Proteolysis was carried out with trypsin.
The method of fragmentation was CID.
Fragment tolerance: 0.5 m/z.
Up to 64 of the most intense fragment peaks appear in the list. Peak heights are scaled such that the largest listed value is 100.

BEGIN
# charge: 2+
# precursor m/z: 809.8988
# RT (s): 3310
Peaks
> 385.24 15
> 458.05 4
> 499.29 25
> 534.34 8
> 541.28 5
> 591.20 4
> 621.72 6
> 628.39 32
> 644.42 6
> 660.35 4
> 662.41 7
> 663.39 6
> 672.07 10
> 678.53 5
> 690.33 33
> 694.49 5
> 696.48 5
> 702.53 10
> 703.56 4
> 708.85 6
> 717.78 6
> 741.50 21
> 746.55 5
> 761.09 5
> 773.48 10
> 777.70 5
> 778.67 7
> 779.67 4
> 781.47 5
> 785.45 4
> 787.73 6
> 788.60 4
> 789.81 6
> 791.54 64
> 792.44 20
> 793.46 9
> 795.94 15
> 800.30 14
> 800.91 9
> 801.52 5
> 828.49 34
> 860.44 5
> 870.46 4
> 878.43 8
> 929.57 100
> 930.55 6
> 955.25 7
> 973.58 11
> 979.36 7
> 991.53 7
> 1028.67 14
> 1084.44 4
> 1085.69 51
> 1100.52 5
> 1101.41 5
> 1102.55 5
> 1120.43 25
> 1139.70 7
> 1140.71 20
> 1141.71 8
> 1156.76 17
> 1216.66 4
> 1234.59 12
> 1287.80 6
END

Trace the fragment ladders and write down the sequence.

The precursor appears at m/z 809.8988 with charge 2+; its neutral mass is 1617.783 Da.

y ladder from the C-terminus, baseline water + proton = 19.018:
y(n) 385.24: +366.22 = residues not identified by this step
y(n) 499.29: +114.05 = N
y(n) 628.39: +129.10 = E
y(n) 741.50: +113.11 = L/I
y(n) 828.49: +86.99 = S
y(n) 929.57: +101.08 = T
y(n) 1028.67: +99.10 = V
y(n) 1085.69: +57.02 = G
y(n) 1156.76: +71.07 = A
y(n) 1287.80: +131.04 = M
Remainder from the last y ion to MH+: 330.99 = residues not identified by this step

b-ion series, N-terminus onward, starting at 1.007 (a proton):
b(n) 534.34: +533.33 = residues not identified by this step
b(n) 591.20: +56.86 = G
b(n) 690.33: +99.13 = V
b(n) 791.54: +101.21 = T
b(n) 878.43: +86.89 = S
b(n) 991.53: +113.10 = L/I
b(n) 1120.43: +128.90 = E
b(n) 1234.59: +114.16 = N
From the end of the b ladder to the whole peptide (MH+, less water): 366.19 = residues not identified by this step

Result: [330.99]MAGVTSLEN[366.22], incomplete where a mass is shown. Any L could be I.

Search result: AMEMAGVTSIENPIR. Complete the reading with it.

330.99: AME, 331.120 by calculation
366.22: PIR, 366.238 by calculation
The whole peptide comes to 1617.785 Da, against 1617.783 measured.

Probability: 0.99
Fragment assignments:
m/z 385.24: y3+
m/z 499.29: y4+
m/z 534.34: b5+
m/z 591.20: b6+
m/z 628.39: y5+
m/z 644.42: y12++
m/z 690.33: b7+
m/z 741.50: y6+
m/z 773.48: b8-H2O+
m/z 791.54: b8+
m/z 792.44: b8+ isotope
m/z 800.91: precursor-H2O++
m/z 828.49: y7+
m/z 860.44: b9-H2O+
m/z 878.43: b9+
m/z 929.57: y8+
m/z 930.55: y8+ isotope
m/z 973.58: b10-H2O+
m/z 991.53: b10+
m/z 1028.67: y9+
m/z 1085.69: y10+
m/z 1102.55: b11-H2O+
m/z 1120.43: b11+
m/z 1139.70: y11-NH3+
m/z 1156.76: y11+
m/z 1216.66: b12-H2O+
m/z 1234.59: b12+
m/z 1287.80: y12+